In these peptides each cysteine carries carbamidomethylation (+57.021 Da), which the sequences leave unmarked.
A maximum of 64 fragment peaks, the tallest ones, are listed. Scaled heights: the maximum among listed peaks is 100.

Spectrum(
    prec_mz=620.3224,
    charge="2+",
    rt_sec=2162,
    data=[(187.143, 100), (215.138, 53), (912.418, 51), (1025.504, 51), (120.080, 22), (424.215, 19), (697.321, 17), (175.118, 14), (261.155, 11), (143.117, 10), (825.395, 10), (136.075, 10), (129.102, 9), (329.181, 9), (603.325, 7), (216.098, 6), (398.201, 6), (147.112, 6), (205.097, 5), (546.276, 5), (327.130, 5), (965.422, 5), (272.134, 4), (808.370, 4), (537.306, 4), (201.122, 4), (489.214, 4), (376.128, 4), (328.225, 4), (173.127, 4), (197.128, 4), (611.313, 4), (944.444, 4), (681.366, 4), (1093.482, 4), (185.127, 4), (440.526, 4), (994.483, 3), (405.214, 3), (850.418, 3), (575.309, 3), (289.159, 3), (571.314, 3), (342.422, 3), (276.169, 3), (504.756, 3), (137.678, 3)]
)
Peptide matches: {"TLLSQCIYGGK": "very strong, 99%"}
Calculated mass: 1238.6329 Da | Backbone bonds with an ion: 8 of 10 | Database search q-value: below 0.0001 | Source protein: Dynein heavy chain, cytoplasmic (dhc-1, Q19020) | Precursor neutral mass: 1238.630 Da
Peaks accounted for:
129.102 → y1-H2O
136.075 → immonium Y
147.112 → y1
173.127 → internal LS-CO
187.143 → a2
197.128 → b2-H2O
201.122 → internal LS
215.138 → b2
216.098 → internal SQ
261.155 → y3
328.225 → b3
329.181 → internal LSQ
376.128 → internal SQC
424.215 → y4
489.214 → internal LSQC
537.306 → y5
611.313 → precursor-H2O^2
697.321 → y6
808.370 → y7-NH3
825.395 → y7
912.418 → y8
1025.504 → y9

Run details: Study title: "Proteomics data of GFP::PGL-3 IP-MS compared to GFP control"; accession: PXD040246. The biological source of the sample is Caenorhabditis elegans. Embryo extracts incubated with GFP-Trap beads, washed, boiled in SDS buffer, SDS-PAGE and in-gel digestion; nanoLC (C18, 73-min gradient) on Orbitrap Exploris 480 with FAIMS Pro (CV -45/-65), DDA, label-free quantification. Sample conditions: material: embryos; treatment: heat stress (26 °C); extract: GFP-Trap immunoprecipitation. The protein sample was treated with trypsin for digestion. Acquired on Orbitrap Exploris 480 with HCD.